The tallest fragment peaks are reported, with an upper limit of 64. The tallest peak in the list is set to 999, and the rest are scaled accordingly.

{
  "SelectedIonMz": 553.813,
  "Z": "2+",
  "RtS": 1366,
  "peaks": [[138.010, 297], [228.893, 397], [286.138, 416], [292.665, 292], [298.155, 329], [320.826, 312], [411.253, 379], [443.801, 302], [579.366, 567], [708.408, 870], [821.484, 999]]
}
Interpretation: DGLLEIYKR
Confidence: strong
Elemental formula: C50H83N13O15
Calculated monoisotopic mass: 1105.6132 Da
Matched intensity: 63%
Bond coverage: 3 of 8
Species: Eubacterium maltosivorans
Measured neutral mass: 1105.611 Da
Residues the ladder does not order: D1-L3, I6-R9
Assigned peaks:
821.484,y6+
708.408,y5+
579.366,y4+
286.138,b3+
411.253,y6++

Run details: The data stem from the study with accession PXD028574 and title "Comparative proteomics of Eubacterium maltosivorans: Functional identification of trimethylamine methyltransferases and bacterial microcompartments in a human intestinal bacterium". The sample under study is from Eubacterium maltosivorans. Recorded for this sample: material: cells; medium: basal medium with 2.5 g/L peptone and 2.5 g/L yeast extract; treatment: carnitine; dose: 20 mM; time: late exponential phase. The protease used was trypsin. These are HCD spectra acquired on Orbitrap Exploris 480.